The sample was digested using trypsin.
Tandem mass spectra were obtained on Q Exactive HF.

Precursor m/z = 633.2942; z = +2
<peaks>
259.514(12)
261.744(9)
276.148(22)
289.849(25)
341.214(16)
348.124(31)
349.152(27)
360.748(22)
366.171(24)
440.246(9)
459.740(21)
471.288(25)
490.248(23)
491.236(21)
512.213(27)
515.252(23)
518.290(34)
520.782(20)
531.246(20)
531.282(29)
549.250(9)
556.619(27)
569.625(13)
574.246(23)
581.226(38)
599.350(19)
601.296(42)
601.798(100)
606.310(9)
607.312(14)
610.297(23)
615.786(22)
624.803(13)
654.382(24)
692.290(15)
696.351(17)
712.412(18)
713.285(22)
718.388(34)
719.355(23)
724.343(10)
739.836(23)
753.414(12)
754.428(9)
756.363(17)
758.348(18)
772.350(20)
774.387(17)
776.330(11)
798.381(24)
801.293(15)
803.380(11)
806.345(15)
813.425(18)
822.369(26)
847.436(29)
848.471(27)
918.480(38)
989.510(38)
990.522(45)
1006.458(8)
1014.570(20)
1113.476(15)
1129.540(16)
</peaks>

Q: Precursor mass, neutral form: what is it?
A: Result 1264.574 Da; calc: (m/z − 1.00728) × 2.

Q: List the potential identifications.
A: {"M[Oxidation]EAAELSLEEK": "99%"}

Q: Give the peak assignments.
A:
348.124 b3+
459.740 y8++
518.290 y4+
601.296 prec-CH4SO++
718.388 y6+
847.436 y7+
918.480 y8+
989.510 y9+
990.522 y9+ isotope